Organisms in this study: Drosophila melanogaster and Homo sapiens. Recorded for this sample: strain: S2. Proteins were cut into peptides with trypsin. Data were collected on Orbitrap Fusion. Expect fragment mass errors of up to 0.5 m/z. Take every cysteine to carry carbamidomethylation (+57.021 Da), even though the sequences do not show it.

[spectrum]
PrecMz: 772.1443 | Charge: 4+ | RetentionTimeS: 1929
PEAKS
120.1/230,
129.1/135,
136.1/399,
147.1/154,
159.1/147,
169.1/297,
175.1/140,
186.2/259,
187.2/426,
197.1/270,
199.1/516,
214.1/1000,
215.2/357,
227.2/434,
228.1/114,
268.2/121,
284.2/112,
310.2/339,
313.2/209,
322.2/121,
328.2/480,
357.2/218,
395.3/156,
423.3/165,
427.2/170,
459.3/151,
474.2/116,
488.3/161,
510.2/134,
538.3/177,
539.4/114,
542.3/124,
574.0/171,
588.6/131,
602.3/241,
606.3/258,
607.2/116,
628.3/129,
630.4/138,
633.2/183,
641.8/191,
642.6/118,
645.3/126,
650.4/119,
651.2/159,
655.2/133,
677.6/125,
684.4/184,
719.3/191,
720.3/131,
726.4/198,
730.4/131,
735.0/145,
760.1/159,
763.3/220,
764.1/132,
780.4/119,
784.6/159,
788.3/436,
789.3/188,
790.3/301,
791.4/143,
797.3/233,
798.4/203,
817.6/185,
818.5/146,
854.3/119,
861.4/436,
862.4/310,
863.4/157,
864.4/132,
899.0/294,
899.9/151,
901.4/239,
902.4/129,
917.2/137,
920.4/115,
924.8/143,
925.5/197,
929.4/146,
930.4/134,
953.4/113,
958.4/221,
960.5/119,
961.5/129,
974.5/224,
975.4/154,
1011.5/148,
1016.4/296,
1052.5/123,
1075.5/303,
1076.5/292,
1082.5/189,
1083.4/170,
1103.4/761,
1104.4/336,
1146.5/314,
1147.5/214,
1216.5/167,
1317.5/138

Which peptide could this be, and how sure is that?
{"VNVNVLNHDGNLYDASTIATLAALM[Oxidation]HFR": 0.99}

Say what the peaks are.
  214.1 b2
  861.4 y7
  136.1 imm(Y)
  1146.5 y10
  862.4 y7 M+1
  1075.5 y9
  790.3 y6
  899.0 y16++
  606.3 y4
  120.1 imm(F)
  974.5 y8
  1147.5 y10 M+1
  313.2 b3
  719.3 y5
  817.6 y15++
  427.2 b4
  784.6 b14++
  760.1 y14++
  975.4 y8 M+1
  459.3 y3
  791.4 y6 M+1
  175.1 y1
  645.3 b12++
  322.2 y2
  854.3 b16-H2O++ or y23+++
  607.2 y4 M+1

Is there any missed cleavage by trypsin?
Zero.